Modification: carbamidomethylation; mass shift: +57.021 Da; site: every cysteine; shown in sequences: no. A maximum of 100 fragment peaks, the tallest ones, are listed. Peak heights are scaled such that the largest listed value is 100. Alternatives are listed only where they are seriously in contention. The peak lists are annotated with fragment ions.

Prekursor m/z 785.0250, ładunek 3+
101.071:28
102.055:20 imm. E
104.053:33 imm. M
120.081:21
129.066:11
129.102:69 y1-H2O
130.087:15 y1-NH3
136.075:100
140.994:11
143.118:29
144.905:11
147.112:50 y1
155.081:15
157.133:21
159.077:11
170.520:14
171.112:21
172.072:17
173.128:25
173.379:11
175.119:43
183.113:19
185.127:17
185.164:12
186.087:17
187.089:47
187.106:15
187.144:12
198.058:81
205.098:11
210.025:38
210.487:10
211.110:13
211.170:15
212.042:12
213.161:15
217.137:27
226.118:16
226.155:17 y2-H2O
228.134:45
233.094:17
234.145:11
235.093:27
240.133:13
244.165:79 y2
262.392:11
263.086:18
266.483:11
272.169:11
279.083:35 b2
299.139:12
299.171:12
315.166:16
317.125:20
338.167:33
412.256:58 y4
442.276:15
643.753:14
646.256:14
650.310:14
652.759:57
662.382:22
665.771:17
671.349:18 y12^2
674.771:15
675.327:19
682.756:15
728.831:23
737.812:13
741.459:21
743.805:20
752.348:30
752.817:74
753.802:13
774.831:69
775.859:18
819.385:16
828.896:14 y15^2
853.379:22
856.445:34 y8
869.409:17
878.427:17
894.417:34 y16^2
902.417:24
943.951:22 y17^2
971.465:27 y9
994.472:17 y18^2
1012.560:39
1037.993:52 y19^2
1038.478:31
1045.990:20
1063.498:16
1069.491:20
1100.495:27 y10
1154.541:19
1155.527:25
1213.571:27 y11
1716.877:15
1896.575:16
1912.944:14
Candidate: MM[Oxidation]STVMADEKLEDSDIEPAPK (0.75); M[Oxidation]MSTVMADEKLEDSDIEPAPK (0.25)
The doubt is over which residue is modified.
Measured neutral mass: 2352.053 Da

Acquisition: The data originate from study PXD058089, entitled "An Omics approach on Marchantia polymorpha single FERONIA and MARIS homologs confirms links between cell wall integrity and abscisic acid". Species of origin: Marchantia polymorpha. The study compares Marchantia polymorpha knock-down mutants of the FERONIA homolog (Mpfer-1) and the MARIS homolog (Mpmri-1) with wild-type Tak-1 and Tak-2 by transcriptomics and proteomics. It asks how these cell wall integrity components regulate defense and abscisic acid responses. Conditions of this sample: run type: fraction series; material: thallus with rhizoids; pooled conditions: Tak-1, Tak-2, Mpfer-1, Mpmri-1; extract: strong cation exchange fractionation; fraction: SCX fraction 5. The digest was prepared with trypsin. Fragmentation by HCD; spectra measured on Q Exactive Plus.